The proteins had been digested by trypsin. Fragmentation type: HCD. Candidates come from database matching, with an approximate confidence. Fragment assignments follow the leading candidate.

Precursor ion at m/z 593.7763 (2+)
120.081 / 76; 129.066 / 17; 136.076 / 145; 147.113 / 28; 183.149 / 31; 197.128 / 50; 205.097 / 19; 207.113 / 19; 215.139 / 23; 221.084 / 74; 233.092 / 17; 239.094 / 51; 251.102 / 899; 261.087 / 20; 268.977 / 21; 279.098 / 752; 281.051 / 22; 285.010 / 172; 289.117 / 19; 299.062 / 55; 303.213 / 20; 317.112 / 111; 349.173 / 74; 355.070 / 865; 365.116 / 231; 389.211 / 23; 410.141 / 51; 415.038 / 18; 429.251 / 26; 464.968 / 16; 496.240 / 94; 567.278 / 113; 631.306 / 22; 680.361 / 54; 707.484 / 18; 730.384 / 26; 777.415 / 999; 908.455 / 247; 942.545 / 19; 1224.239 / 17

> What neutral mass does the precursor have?
1185.538 Da = 2 × (m/z − 1.00728).

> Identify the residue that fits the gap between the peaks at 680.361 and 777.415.
The peaks are 97.054 apart, matching proline (P) with residue mass 97.053.

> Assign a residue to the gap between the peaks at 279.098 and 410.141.
For a gap of 131.043, the match is methionine (M), with residue mass 131.040.

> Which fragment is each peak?
147.113 is y1 +K, 349.173 is y3 +SD, 496.240 is y4 +F, 567.278 is y5 +A, 680.361 is y6 +L, 777.415 is y7 +P, 389.211 is y7 2+, 908.455 is y8 +M, 279.098 is b2 +N(+0.98)Y, 410.141 is b3 +M, 261.087 is b2-H2O, 251.102 is a2, 429.251 is int(PLAF), 631.306 is int(PLAFSD), 120.081 is imm. F, 136.076 is imm. Y

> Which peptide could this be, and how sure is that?
#1 N(+0.98)YMPLAFSDK 0.99